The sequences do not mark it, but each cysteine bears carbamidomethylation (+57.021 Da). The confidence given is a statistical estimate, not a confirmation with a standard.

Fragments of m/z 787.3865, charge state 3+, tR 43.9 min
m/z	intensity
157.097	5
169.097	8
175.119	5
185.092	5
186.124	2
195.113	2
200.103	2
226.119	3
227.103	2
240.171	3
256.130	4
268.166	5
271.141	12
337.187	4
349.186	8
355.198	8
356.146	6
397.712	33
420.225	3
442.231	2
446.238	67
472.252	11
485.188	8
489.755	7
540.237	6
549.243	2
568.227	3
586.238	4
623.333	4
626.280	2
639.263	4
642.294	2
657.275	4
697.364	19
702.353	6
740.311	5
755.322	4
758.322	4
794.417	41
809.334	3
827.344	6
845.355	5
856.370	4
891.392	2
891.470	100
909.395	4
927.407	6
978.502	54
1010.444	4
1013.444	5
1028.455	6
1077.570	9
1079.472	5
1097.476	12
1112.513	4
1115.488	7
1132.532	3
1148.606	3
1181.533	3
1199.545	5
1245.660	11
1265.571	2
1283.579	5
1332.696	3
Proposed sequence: AAQPEEETATSPAVSPPPQPAER [99%]
Mass error: +3.6 ppm; Cleavages seen: 15 of 22; Source protein: Eukaryotic translation initiation factor 3 subunit B (Eif3b, A0A3L7HQ14)
Marked peaks:
175.119: y1+
472.252: y4+
697.364: y6+
349.186: y6++
794.417: y7+
397.712: y7++
891.470: y8+
446.238: y8++
978.502: y9+
489.755: y9++
1077.570: y10+
1148.606: y11+
1245.660: y12+
623.333: y12++
1332.696: y13+
271.141: b3+
626.280: b6+
755.322: b7+
856.370: b8+
927.407: b9+
1028.455: b10+
1115.488: b11+
1283.579: b13+
909.395: b9-H2O+
1010.444: b10-H2O+
1097.476: b11-H2O+
1265.571: b13-H2O+
157.097: internal SP-CO
169.097: internal PA
185.092: internal SP
195.113: internal PP
200.103: internal AQ
226.119: internal QP
227.103: internal PE
256.130: internal SPA
268.166: internal PAV
355.198: internal SPAV
356.146: internal PEE
420.225: internal PPPQ
485.188: internal PEEE
586.238: internal PEEET
657.275: internal PEEETA

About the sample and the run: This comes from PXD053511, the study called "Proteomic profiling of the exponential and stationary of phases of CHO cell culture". Sample species: Cricetulus griseus. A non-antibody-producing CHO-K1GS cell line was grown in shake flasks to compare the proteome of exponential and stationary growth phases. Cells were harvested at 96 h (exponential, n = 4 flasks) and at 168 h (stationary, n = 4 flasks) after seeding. Conditions of this sample: strain: CHO-K1GS (non-antibody producing); material: cell pellet; medium: CD FortiCHO with 4 mM L-glutamine; treatment: cycloheximide before harvest; dose: 100 µg/ml for 5 min; time: 96 h (exponential phase). Proteins were digested with trypsin. Fragmentation by HCD; spectra measured on Orbitrap Eclipse.